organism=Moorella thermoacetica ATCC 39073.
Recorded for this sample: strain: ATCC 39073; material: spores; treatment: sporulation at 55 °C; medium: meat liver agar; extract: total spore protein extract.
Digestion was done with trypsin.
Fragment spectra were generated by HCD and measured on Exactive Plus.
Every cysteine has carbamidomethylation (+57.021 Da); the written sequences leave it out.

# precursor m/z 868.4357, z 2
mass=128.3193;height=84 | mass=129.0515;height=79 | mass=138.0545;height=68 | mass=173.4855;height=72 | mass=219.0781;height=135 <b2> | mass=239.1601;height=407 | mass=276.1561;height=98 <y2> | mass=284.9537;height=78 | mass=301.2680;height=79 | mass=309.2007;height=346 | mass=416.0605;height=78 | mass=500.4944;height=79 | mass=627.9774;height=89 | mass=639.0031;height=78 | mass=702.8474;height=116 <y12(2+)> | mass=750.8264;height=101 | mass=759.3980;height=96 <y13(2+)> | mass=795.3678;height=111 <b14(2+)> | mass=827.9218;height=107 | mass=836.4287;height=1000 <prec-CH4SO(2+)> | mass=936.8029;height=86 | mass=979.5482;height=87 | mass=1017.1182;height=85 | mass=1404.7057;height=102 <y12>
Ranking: {"AM[+15.9949]INSTNAEREKVEK": "90%"}
Chemical formula: C70H122N22O27S
Theoretical neutral mass: 1734.8570 Da
Precursor error: -0.1 ppm
Explained intensity: 45%
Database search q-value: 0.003
Species: Moorella thermoacetica
Residues the ladder does not order: A1-M2, N4-V13